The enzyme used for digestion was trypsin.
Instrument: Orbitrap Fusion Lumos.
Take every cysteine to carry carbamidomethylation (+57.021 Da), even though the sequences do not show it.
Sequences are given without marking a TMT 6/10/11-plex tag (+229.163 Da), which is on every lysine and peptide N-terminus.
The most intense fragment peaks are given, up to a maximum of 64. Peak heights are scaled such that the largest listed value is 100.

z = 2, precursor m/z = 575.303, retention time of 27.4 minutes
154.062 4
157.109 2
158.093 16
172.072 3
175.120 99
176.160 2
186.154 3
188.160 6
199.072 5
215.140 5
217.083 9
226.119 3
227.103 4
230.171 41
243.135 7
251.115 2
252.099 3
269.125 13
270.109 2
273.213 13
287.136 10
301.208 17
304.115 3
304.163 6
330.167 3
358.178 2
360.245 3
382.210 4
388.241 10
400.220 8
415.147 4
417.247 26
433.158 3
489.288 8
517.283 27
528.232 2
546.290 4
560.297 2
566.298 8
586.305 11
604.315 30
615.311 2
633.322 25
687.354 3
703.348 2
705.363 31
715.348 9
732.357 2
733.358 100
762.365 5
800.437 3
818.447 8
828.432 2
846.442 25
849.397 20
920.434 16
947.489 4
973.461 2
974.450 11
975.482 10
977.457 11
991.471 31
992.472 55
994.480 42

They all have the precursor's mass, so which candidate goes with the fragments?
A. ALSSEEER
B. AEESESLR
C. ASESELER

The answer is C. Match counts for b and y ions: 6 for A, 4 for B and 14 for C.

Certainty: 99%
Explained peaks: 175.12 y1 +R, 304.16 y2 +E, 417.25 y3 +L, 546.29 y4 +E, 633.32 y5 +S, 762.37 y6 +E, 849.40 y7 +S, 301.21 b1 +A, 388.24 b2 +S, 517.28 b3 +E, 604.32 b4 +S, 733.36 b5 +E, 846.44 b6 +L, 975.48 b7 +E, 157.11 y1-H2O, 158.09 y1-NH3, 287.14 y2-NH3, 400.22 y3-NH3, 615.31 y5-H2O, 586.31 b4-H2O, 715.35 b5-H2O, 828.43 b6-H2O, 273.21 a1, 360.25 a2, 489.29 a3, 705.36 a5, 818.45 a6, 947.49 a7, 566.30 prec-H2O²⁺, 199.07 int. SE-H2O, 215.14 int. EL-CO, 217.08 int. SE, 243.14 int. EL, 304.12 int. SES, 330.17 int. SEL, 433.16 int. SESE, 230.17 whole tag